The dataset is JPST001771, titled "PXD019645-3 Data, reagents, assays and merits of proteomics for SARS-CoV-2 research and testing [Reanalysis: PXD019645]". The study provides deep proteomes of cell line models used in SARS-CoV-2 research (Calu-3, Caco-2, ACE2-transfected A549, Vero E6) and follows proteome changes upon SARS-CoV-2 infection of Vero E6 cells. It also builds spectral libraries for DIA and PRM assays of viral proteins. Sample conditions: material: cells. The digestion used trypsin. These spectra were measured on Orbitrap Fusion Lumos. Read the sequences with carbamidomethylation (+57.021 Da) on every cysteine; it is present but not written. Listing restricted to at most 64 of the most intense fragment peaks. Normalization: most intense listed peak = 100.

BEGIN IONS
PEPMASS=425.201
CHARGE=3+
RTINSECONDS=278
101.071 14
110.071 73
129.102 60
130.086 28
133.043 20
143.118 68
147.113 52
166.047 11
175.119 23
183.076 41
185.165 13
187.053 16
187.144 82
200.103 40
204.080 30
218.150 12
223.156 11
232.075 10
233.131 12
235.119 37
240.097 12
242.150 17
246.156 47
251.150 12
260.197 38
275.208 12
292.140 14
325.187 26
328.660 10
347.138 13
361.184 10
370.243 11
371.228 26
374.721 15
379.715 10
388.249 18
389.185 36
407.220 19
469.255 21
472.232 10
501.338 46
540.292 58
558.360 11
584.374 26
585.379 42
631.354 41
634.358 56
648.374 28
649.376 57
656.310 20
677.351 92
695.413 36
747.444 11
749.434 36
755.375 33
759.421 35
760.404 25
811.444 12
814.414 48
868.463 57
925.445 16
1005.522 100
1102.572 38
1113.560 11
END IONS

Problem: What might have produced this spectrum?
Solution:
- CAVEHHAFFR (99%)

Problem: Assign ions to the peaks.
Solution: [(110.071, "immonium H"), (133.043, "a1+"), (175.119, "y1+"), (204.080, "a2+"), (232.075, "b2+"), (469.255, "y3+"), (472.232, "y7++"), (540.292, "y4+"), (677.351, "y5+"), (814.414, "y6+"), (925.445, "y7-H2O+"), (1113.560, "y9+")]

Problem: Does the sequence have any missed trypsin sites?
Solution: None present.